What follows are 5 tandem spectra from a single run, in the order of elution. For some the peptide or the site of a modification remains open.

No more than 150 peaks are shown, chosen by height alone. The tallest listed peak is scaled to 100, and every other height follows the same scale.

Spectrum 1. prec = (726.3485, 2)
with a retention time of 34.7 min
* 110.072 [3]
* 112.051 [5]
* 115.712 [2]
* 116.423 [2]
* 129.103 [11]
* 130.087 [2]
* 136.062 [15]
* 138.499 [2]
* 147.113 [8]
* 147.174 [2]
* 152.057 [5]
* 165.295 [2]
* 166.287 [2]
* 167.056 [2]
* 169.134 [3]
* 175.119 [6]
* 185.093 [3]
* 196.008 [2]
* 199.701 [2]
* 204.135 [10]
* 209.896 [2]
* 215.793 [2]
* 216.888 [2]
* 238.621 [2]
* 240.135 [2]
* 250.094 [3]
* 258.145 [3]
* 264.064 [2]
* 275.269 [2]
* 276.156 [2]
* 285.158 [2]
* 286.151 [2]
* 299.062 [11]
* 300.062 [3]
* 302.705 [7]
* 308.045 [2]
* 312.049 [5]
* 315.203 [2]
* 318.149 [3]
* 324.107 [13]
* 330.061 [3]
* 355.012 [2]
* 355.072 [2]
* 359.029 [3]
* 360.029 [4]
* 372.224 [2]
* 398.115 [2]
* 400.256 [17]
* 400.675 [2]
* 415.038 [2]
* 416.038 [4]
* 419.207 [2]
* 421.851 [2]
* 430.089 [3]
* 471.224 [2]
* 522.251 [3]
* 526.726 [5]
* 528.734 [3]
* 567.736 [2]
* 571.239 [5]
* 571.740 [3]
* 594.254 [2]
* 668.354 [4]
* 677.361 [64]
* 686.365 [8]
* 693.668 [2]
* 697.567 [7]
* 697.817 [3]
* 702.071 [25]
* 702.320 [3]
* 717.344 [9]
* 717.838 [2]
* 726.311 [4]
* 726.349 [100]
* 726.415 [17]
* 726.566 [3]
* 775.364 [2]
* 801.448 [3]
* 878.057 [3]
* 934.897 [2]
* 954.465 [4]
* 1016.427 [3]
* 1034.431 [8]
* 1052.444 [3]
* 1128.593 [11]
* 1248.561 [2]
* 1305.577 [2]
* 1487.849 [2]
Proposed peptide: RS(+79.97)PTESVNTPVGK
How sure: highly likely
Modifications: phosphorylation on S2 | Calculated mass: 1450.6817 Da | Source protein: MAP kinase-activating death domain protein (MADD, Q8WXG6) | Observed mass: 1450.682 Da
Explained peaks:
y(1): 147.113
y(2): 204.135
y(4): 400.256
y(8): 801.448
y(11): 1128.593
b(2): 324.107
b(9): 1052.444
b(9)(2+): 526.726
b(11): 1248.561
b(12): 1305.577
y(1)-18: 129.103
y(1)-17: 130.087
b(9)-98: 954.465
b(9)-18: 1034.431
parent-98(2+): 677.361
parent-18(2+): 717.344
parent(2+): 726.349

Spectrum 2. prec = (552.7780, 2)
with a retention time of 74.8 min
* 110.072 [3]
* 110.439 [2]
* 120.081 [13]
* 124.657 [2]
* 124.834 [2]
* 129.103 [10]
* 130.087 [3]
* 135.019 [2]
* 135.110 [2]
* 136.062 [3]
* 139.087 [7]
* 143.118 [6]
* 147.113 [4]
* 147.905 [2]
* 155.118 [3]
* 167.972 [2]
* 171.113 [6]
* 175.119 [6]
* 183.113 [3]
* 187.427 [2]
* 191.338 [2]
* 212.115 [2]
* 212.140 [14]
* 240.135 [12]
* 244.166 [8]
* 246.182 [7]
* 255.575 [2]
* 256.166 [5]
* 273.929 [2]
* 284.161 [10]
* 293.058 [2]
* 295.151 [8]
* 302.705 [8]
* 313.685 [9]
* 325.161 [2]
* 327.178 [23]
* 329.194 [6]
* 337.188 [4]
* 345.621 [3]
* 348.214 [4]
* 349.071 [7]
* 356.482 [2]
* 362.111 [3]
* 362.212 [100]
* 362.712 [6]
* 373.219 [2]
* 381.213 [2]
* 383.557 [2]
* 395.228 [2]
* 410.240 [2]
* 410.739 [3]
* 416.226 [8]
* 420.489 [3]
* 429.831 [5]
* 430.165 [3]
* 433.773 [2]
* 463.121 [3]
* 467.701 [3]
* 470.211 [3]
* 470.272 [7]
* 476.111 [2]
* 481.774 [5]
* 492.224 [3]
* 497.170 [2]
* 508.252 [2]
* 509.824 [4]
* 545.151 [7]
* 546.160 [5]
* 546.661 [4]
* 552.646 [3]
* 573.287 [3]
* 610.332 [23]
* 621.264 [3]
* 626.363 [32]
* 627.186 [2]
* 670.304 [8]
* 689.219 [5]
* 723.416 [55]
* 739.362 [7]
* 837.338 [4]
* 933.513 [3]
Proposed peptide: TS(+79.97)LPPISPGR
How sure: about even
Other possibilities: T(+79.97)SLPPISPGR [less likely]
Positional isomers that this scan does not fully resolve.
Source protein: Disks large homolog 2 (DLG2, Q15700) | Observed mass: 1103.541 Da
Explained peaks for the leading candidate:
y(1): 175.119
y(3): 329.194
y(4): 416.226
y(6): 626.363
y(6)(2+): 313.685
y(7): 723.416
y(7)(2+): 362.212
y(8)-17(2+): 410.240
b(3)-98: 284.161
b(4)-98: 381.213
PPIS internal: 395.228
y(7)(2+) M+1: 362.712

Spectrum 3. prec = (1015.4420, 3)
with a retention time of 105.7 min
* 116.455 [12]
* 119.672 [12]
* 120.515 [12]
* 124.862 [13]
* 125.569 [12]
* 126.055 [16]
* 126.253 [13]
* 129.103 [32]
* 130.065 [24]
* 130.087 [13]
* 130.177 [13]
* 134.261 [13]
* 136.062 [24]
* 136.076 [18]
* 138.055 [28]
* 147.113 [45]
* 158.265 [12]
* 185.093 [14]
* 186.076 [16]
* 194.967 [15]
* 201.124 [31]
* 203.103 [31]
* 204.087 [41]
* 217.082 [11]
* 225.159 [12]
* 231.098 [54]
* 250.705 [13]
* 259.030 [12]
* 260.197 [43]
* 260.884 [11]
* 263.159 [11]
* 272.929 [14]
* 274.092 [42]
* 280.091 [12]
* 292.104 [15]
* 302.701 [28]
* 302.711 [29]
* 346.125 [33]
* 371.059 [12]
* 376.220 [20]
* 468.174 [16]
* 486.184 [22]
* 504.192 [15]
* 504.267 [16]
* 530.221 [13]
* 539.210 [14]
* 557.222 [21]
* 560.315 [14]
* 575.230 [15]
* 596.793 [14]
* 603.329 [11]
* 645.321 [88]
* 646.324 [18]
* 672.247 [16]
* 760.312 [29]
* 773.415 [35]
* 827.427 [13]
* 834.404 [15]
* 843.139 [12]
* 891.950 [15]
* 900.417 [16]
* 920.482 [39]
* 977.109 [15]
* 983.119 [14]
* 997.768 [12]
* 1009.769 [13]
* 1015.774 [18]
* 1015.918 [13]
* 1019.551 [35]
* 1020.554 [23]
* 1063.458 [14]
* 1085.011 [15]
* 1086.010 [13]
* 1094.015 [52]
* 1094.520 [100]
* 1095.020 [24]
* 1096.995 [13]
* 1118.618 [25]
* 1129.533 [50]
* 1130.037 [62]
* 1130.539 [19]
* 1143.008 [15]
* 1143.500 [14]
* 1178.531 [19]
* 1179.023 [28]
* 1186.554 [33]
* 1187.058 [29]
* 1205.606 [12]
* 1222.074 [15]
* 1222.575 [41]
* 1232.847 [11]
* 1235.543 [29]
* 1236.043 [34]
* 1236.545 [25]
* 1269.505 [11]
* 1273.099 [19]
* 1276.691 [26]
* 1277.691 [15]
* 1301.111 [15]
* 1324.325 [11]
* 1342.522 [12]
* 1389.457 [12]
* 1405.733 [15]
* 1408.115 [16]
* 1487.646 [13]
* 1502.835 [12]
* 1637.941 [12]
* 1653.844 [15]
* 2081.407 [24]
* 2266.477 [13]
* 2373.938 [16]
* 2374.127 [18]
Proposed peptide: TEDGTANAGS(+79.97)DYEFTEGTVVFKPGDTQK
How sure: almost certain
Modifications: phosphorylation on S10 | Calculated mass: 3043.2972 Da | Source protein: Sodium/calcium exchanger 1 (SLC8A1, P32418) | Observed mass: 3043.304 Da
Explained peaks:
y(1): 147.113
y(3): 376.220
y(6): 645.321
y(7): 773.415
y(8): 920.482
y(9): 1019.551
y(10): 1118.618
y(12): 1276.691
y(13): 1405.733
y(15): 1653.844
y(15)(2+): 827.427
y(16)(2+): 891.950
y(20)(2+): 1143.008
y(21)(2+): 1178.531
y(22)(2+): 1235.543
b(2): 231.098
b(3): 346.125
b(5): 504.192
b(6): 575.230
b(8): 760.312
y(1)-18: 129.103
y(1)-17: 130.087
y(20)-98(2+): 1094.015
y(21)-98(2+): 1129.533
y(22)-98(2+): 1186.554
y(23)-98(2+): 1222.074
y(25)-98(2+): 1301.111
b(5)-18: 486.184
b(6)-18: 557.222
b(7)-17: 672.247
a(2): 203.103
parent-17(3+): 1009.769
TV internal: 201.124
DT internal: 217.082
imm(Y): 136.076
y(6) M+1: 646.324
y(9) M+1: 1020.554
y(20)-98(2+) M+1: 1094.520
y(20)-98(2+) M+2: 1095.020
y(21)-98(2+) M+1: 1130.037
y(21)-98(2+) M+2: 1130.539
y(20)(2+) M+1: 1143.500
y(21)(2+) M+1: 1179.023
y(22)-98(2+) M+1: 1187.058
y(23)-98(2+) M+1: 1222.575
y(22)(2+) M+1: 1236.043
y(22)(2+) M+2: 1236.545
y(12) M+1: 1277.691

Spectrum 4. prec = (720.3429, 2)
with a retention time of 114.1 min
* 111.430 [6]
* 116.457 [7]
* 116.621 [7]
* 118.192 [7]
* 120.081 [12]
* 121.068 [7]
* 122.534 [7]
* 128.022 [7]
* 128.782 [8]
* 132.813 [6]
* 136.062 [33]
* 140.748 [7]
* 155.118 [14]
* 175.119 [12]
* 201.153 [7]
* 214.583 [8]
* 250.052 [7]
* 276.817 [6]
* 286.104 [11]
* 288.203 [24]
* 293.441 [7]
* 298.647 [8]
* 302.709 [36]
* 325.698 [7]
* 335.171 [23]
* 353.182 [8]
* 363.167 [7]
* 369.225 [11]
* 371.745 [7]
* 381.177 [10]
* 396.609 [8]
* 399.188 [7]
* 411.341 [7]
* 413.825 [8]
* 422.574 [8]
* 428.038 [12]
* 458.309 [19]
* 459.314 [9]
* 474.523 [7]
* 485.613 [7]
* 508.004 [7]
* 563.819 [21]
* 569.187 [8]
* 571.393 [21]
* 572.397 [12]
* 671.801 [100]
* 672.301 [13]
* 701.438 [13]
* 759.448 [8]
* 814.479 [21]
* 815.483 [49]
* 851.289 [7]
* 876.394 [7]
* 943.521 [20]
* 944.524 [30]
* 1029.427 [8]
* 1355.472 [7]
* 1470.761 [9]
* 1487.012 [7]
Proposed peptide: ESS(+79.97)IENEIAVLR
How sure: about even
Other possibilities: ES(+79.97)SIENEIAVLR [about even]
Positional isomers that this scan does not fully resolve.
Source protein: Calcium/calmodulin-dependent protein kinase type 1D (CAMK1D, Q8IU85) | Observed mass: 1438.671 Da
Explained peaks for the leading candidate:
y(1): 175.119
y(2): 288.203
y(4): 458.309
y(5): 571.393
y(7): 814.479
y(8): 943.521
b(3)-98: 286.104
b(4)-98: 399.188
b(7)-18: 851.289
y(4) M+1: 459.314
y(5) M+1: 572.397

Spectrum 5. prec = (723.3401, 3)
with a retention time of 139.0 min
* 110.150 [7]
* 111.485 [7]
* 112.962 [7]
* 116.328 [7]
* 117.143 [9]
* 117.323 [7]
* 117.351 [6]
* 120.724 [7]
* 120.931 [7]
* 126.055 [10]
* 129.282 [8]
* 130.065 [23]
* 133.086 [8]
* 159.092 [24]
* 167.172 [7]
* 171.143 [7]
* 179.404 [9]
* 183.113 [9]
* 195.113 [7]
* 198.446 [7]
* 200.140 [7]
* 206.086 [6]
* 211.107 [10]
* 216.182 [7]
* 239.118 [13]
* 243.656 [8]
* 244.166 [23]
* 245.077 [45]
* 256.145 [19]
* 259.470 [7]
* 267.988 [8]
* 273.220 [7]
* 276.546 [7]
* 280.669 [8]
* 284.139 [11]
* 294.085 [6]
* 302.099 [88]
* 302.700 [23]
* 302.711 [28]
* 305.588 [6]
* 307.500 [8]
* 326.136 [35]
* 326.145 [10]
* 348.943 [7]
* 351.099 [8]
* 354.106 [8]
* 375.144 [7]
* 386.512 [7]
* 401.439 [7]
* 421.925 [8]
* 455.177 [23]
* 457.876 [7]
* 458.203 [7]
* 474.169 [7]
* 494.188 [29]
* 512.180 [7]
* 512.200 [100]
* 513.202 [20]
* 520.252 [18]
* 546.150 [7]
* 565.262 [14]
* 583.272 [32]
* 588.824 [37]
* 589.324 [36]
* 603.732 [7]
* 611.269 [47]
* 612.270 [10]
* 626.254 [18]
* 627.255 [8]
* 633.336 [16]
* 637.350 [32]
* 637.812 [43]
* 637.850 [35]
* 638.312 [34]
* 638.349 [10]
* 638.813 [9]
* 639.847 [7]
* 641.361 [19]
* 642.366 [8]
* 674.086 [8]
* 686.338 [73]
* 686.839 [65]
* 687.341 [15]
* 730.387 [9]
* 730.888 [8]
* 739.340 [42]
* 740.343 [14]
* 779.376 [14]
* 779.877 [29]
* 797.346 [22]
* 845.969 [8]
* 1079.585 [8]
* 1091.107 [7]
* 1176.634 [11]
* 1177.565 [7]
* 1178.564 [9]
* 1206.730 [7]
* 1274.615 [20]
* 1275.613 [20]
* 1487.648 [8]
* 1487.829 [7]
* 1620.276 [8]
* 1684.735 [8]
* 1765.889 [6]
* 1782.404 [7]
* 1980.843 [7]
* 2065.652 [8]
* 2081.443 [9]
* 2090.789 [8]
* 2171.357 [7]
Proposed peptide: (-17.03)-QVDEGVWPPPNNLLSQS(+79.97)PK
How sure: highly likely
Modifications: cyclisation to pyroglutamate on the N-terminus and phosphorylation on S17 | Calculated mass: 2166.9987 Da | Source protein: SRC kinase signaling inhibitor 1 (SRCIN1, Q9C0H9) | Observed mass: 2166.998 Da
Explained peaks:
y(2): 244.166
y(3)(2+): 206.086
y(5): 626.254
y(6): 739.340
y(10): 1177.565
y(11): 1274.615
y(11)(2+): 637.812
y(12)(2+): 686.338
y(13)(2+): 779.376
b(2): 211.107
b(3): 326.136
b(4): 455.177
b(5): 512.200
b(6): 611.269
b(7): 797.346
y(6)-98: 641.361
y(10)-98: 1079.585
y(11)-98: 1176.634
y(11)-98(2+): 588.824
y(12)-98(2+): 637.350
y(13)-98(2+): 730.387
b(5)-18: 494.188
a(2): 183.113
a(6): 583.272
PP internal: 195.113
DE internal: 245.077
WP-28 internal: 256.145
WP internal: 284.139
DEG internal: 302.099
PNN internal: 326.145
PPPNN internal: 520.252
PPPNNL internal: 633.336
imm(W): 159.092
b(5) M+1: 513.202
y(11)-98(2+) M+1: 589.324
b(6) M+1: 612.270
y(5) M+1: 627.255
y(12)-98(2+) M+1: 637.850
y(11)(2+) M+1: 638.312
y(12)-98(2+) M+2: 638.349
y(11)(2+) M+2: 638.813
y(6)-98 M+1: 642.366
y(12)(2+) M+1: 686.839
y(12)(2+) M+2: 687.341
y(13)-98(2+) M+1: 730.888
y(6) M+1: 740.343
y(10) M+1: 1178.564
y(11) M+1: 1275.613

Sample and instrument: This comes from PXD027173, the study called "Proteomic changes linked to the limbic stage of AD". Species of origin: Homo sapiens. Cryostat sections lysed in SDS/DTT, alkylated, ethanol precipitated; lysines chemically acetylated with NAS-d3 for global/acetylome, or Fe(III)-IMAC phosphopeptide enrichment; tryptic digestion; nanoLC C18 on Q Exactive HF-X, top20 or top15 DDA. Sample details: material: brain tissue, hippocampal formation; clinical group: Alzheimer's disease (Braak stage III-IV); extract: Fe(III)-IMAC phosphopeptide enrichment. Proteolysis was carried out with trypsin. Dissociation method: HCD.